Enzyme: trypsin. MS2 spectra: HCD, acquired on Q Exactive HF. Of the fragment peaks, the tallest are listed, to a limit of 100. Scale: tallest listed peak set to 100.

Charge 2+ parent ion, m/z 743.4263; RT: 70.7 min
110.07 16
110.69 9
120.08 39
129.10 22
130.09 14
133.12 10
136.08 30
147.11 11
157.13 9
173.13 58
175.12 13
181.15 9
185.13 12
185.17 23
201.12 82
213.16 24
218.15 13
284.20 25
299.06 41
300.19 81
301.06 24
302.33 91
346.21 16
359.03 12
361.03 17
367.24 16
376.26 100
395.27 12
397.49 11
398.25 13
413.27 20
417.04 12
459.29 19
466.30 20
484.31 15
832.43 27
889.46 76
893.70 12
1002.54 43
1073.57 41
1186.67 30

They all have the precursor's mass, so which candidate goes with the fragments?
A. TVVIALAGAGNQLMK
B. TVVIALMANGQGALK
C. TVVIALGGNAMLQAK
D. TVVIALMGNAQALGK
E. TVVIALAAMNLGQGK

TVVIALGGNAMLQAK, listed as C.

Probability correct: 99%
Assignments: 147.11 = y1 | 218.15 = y2 | 346.21 = y3 | 459.29 = y4 | 832.43 = y8 | 889.46 = y9 | 1002.54 = y10 | 1073.57 = y11 | 1186.67 = y12 | 201.12 = b2 | 300.19 = b3 | 413.27 = b4 | 484.31 = b5 | 129.10 = y1-H2O | 130.09 = y1-NH3 | 395.27 = b4-H2O | 466.30 = b5-H2O | 173.13 = a2 | 157.13 = internal IA-CO | 185.13 = internal IA | 185.17 = internal VI-CO | 213.16 = internal VI | 284.20 = internal VIA